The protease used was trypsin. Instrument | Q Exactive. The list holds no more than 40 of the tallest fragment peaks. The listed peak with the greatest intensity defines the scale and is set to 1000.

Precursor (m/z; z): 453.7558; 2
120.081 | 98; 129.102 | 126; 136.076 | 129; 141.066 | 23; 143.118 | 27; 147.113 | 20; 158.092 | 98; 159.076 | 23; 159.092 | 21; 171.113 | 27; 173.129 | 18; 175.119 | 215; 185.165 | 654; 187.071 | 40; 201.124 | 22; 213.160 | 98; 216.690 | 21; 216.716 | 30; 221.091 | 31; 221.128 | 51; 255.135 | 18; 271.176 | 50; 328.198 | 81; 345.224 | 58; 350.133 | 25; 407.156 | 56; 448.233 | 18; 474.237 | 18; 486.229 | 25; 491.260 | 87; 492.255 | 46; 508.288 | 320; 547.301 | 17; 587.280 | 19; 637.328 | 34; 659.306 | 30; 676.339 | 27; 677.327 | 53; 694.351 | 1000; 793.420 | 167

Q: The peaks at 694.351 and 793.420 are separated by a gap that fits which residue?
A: The gap equals 99.069 and corresponds to valine (V), which has a residue mass of 99.068.

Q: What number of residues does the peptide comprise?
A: Residue count: 8.

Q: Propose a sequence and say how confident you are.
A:
1. LVGEYGLR 99%

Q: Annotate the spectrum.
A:
m/z 136.076: immonium Y
m/z 143.118: int(GL-28)
m/z 158.092: y1-17
m/z 159.076: int(GE-28)
m/z 171.113: int(GL)
m/z 175.119: y1
m/z 185.165: a2
m/z 187.071: int(GE)
m/z 213.160: b2
m/z 221.091: int(YG)
m/z 271.176: y2-17
m/z 328.198: y3-17
m/z 345.224: y3
m/z 350.133: int(GEY)
m/z 407.156: int(GEYG)
m/z 491.260: y4-17
m/z 508.288: y4
m/z 637.328: y5
m/z 676.339: y6-18
m/z 677.327: y6-17
m/z 694.351: y6
m/z 793.420: y7